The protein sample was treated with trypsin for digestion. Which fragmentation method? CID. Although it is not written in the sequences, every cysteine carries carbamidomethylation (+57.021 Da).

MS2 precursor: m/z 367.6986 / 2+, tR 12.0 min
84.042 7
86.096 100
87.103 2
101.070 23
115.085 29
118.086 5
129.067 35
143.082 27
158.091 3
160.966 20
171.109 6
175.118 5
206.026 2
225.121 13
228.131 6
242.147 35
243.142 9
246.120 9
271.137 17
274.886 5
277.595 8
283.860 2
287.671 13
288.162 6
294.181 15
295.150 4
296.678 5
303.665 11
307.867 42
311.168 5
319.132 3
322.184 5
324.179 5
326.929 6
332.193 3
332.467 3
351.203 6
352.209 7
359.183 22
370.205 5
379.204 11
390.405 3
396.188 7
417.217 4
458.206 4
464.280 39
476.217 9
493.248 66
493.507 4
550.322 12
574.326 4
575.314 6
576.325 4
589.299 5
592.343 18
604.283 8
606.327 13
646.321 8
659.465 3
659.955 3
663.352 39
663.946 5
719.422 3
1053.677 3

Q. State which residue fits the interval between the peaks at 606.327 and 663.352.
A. The distance between the peaks is 57.025, which fits the residue mass of glycine (G), 57.021.

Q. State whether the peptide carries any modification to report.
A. None to report.

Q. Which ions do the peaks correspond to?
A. immonium L/I (86.096) | a2 (101.070) | b2 (129.067) | y1-NH3 (158.091) | y1 (175.118) | LN internal (228.131) | b3 (242.147) | y5-NH3 2+ (295.150) | y5 2+ (303.665) | y2 (322.184) | p-NH3 2+ (359.183) | y3 (379.204) | b5-NH3 (396.188) | y4-NH3 (476.217) | y4 (493.248) | y5-NH3 (589.299) | y5 (606.327) | y6-NH3 (646.321) | y6 (663.352)

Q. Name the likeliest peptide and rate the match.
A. AGLNGFR
Probability: 99%

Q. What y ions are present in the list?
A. y1, y2, y3, y4, y5 and y6.

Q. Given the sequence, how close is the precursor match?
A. The calculated m/z is 367.7008, so the error is -6.1 ppm.